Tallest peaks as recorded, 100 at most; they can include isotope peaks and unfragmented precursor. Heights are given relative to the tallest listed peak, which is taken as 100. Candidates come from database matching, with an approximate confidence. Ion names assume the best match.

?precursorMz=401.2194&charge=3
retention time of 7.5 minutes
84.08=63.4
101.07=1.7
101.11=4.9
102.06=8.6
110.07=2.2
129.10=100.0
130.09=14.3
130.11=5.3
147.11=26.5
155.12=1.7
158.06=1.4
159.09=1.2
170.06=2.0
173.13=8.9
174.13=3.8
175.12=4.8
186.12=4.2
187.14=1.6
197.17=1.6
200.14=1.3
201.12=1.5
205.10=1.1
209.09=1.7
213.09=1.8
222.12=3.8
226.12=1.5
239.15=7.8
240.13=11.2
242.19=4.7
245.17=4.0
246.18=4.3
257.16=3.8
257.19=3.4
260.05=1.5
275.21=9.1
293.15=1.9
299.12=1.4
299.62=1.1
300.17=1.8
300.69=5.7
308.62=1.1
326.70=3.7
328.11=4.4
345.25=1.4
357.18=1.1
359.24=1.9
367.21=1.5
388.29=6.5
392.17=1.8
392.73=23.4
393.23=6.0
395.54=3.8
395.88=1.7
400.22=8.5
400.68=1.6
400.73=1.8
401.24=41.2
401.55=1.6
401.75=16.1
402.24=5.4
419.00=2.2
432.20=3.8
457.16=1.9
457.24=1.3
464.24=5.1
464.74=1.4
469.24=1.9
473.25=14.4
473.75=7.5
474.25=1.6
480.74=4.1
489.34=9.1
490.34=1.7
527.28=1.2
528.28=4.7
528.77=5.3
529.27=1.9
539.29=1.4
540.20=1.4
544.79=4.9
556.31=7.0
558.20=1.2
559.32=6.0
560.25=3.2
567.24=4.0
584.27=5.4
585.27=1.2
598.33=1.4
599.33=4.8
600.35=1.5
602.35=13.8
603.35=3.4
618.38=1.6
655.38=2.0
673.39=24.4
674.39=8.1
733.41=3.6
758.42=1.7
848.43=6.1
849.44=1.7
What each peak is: y1 +K = 147.11, y2 +K = 275.21, y3 +I = 388.29, y4 +T = 489.34, y4++ = 245.17, y5 +E = 618.38, y6 +D = 733.41, y6++ = 367.21, y7 +D = 848.43, y8++ +P = 473.25, b2 +KQ = 257.16, b4 +PD = 469.24, b5 +D = 584.27, b9++ = 528.28, y1-H2O = 129.10, y1-NH3 = 130.09, y2-H2O = 257.19, y5-H2O++ = 300.69, y8-H2O++ = 464.24, y9-NH3++ = 528.77, b2-H2O = 239.15, b2-NH3 = 240.13, b4-H2O++ = 226.12, b5-NH3 = 567.24, a1 = 101.11, prec-NH3+++ = 395.54, int. PDD = 328.11, int. PDDET = 558.20, K-NH3 immonium = 84.08, Q immonium = 101.07, E immonium = 102.06, y1-H2O M+1 = 130.11, prec-NH3+++ M+1 = 395.88, y8-H2O++ M+1 = 464.74, y8++ M+1 = 473.75, y8++ M+2 = 474.25, y4 M+1 = 490.34, y9-NH3++ M+1 = 529.27, b5 M+1 = 585.27, y7 M+1 = 849.44
Candidates, best first:
1. KQPDDETIKK | 0.99
Modified residues: none
Monoisotopic mass: 1200.6350 Da
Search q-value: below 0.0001
Neutral mass: 1200.636 Da
Further peaks fit a co-eluting peptide: KAGAEVVK, 2+, precursor 401.25. Ions: b2 = 200.14, y2 = 246.18, y3 = 345.25, b5 = 457.24, b6 = 556.31, y6 = 602.35, b7 = 655.38, y7 = 673.39

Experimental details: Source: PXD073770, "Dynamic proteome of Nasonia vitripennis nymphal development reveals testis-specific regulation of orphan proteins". Derived from Nasonia vitripennis. Tissues crushed in liquid nitrogen, lysed in PBS with 0.1% SDS and protease inhibitors; 15 µg short-run SDS-PAGE, single band in-gel reduced, alkylated, trypsin-digested; label-free nanoLC-MS/MS on Q Exactive HF. Protease for the digest: trypsin. Run on Q Exactive HF.